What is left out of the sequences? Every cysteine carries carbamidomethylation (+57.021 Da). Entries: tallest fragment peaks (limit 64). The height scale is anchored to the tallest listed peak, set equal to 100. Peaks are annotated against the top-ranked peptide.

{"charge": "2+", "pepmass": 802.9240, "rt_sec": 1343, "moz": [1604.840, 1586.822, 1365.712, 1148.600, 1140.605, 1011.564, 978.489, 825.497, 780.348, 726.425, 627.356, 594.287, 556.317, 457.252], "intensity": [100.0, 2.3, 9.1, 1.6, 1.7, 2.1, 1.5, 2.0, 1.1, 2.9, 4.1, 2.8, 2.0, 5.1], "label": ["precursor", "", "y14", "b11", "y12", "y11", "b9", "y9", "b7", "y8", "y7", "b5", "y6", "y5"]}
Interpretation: (pyro)-EKPQEGEVVAVGPGAR - 0.70 / something else - 0.30
Neutral mass: 1603.833 Da

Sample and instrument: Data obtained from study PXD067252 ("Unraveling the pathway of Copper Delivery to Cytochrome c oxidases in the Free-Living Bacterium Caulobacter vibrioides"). Sample origin: Caulobacter vibrioides NA1000. The sample: strain: NA1000; material: whole cells. The proteins were cleaved with trypsin. Measurements were performed with timsTOF Pro as the instrument.